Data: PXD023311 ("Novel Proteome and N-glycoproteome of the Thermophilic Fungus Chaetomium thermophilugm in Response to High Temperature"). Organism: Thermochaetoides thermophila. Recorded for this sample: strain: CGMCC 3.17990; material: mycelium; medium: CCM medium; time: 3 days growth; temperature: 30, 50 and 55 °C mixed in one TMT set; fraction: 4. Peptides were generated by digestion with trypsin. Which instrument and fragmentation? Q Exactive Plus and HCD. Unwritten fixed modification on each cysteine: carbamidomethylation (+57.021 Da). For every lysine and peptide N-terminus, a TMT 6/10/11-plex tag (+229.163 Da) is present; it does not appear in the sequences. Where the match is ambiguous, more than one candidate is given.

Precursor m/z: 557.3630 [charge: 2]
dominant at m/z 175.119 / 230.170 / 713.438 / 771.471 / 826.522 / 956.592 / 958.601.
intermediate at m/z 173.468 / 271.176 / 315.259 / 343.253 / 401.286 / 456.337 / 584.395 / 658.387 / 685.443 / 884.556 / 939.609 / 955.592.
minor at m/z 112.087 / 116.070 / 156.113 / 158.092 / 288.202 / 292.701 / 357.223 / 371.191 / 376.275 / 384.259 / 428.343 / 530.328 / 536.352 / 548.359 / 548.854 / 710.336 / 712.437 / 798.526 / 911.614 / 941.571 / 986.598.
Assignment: LIQELLR, 0.99
PTMs: only the fixed ones
Elemental formula: C48[13C]4H93N12[15N]O13
Calculated monoisotopic mass: 1112.7120 Da
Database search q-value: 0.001
Source protein: LAA1-like C-terminal TPR repeats domain-containing protein (CTHT_0027080, G0S6W2)
Position in protein: 950-956
Precursor neutral mass: 1112.711 Da
Assigned peaks: 713.44 is b4 | 175.12 is y1 | 826.52 is b5 | 771.47 is y6 | 230.17 is cleaved tag | 939.61 is b6 | 584.40 is b3 | 343.25 is b1 | 401.29 is y3 | 456.34 is b2 | 658.39 is y5 | 271.18 is y2-NH3 | 315.26 is a1 | 685.44 is a4 | 798.53 is a5 | 548.85 is prec-NH3(2+) | 158.09 is y1-NH3 | 548.36 is prec-H2O(2+) | 911.61 is a6 | 530.33 is y4 | 384.26 is y3-NH3 | 288.20 is y2 | 428.34 is a2 | 112.09 is imm R-NH3 | 371.19 is internal IQE